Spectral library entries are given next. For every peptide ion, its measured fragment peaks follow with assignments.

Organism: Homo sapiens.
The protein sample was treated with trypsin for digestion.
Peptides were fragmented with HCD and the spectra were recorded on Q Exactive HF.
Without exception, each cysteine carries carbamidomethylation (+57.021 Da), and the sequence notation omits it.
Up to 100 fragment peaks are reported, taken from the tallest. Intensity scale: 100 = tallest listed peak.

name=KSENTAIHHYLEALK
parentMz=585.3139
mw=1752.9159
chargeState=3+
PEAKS
picco 120.0809: 100.00
picco 129.1023: 77.69 [y1-H2O]
picco 130.0861: 21.77 [y1-NH3]
picco 136.0758: 26.29 [Imm-Y]
picco 143.1177: 5.86
picco 147.1127: 41.04 [y1]
picco 155.0813: 7.59
picco 175.0860: 17.02
picco 175.1190: 21.17
picco 212.8802: 23.63
picco 217.0979: 14.55
picco 226.1183: 17.93
picco 229.1177: 6.68
picco 234.1223: 5.80
picco 243.1083: 10.92
picco 245.0919: 16.44
picco 249.1596: 5.32
picco 258.1078: 6.42
picco 260.1957: 8.05 [y2]
picco 262.1181: 30.08
picco 262.1497: 17.19
picco 274.1198: 5.13
picco 303.9446: 7.32
picco 303.9869: 10.03
picco 306.1596: 11.18
picco 310.1752: 20.75
picco 312.1798: 5.63
picco 331.2350: 5.50 [y3]
picco 343.1964: 5.62
picco 357.1756: 9.02
picco 373.1508: 12.78
picco 390.1770: 21.56
picco 418.1792: 32.62
picco 420.2248: 5.48
picco 421.2079: 10.75
picco 423.2306: 5.96
picco 433.2162: 5.11
picco 437.2458: 16.17 [y7++]
picco 438.2328: 11.60
picco 441.2136: 19.03 [b4-H2O]
picco 445.2424: 11.86
picco 445.7386: 7.28
picco 454.2632: 4.94
picco 458.2430: 6.12
picco 459.2339: 5.44
picco 480.2609: 5.53
picco 486.2322: 5.02
picco 494.2485: 8.51
picco 495.7568: 5.15
picco 503.1990: 6.04
picco 506.2994: 6.89
picco 511.7184: 5.08
picco 549.2630: 12.14
picco 567.2762: 41.75
picco 568.7933: 8.67
picco 573.3591: 5.16 [y5]
picco 576.2825: 5.10
picco 576.7946: 6.95
picco 577.3082: 26.51
picco 579.6396: 15.95 [prec-NH3+++]
picco 579.9655: 7.14
picco 583.2645: 8.30
picco 643.3677: 17.81
picco 648.3195: 7.23
picco 654.3527: 11.18
picco 666.3455: 49.46
picco 676.3333: 7.00
picco 677.3242: 10.21
picco 683.8258: 7.74
picco 692.3410: 16.04
picco 693.3535: 18.57
picco 694.3445: 11.89
picco 698.2859: 16.70
picco 703.8390: 5.66 [b12-NH3++]
picco 712.3522: 9.69 [b12++]
picco 729.8795: 7.11
picco 730.3922: 5.28
picco 736.4185: 11.14 [y6]
picco 744.3774: 8.63 [b7]
picco 747.8734: 10.09 [b13++]
picco 748.3712: 15.77 [b13++ 13C]
picco 771.4225: 12.45
picco 779.4293: 33.30
picco 781.4219: 6.12
picco 813.4121: 20.79 [y14++]
picco 813.9198: 24.32 [y14++ 13C]
picco 825.3812: 10.73
picco 827.3939: 5.19
picco 835.3409: 18.64
picco 845.4490: 14.86
picco 873.4745: 10.22 [y7]
picco 881.4457: 13.62 [b8]
picco 890.4639: 19.24
picco 891.4552: 20.76
picco 892.4349: 5.06
picco 907.4868: 15.94
picco 1005.4912: 5.19
picco 1010.5363: 8.23 [y8]
picco 1021.5151: 7.13
picco 1022.5405: 7.39
//
Reliability: confident, 99%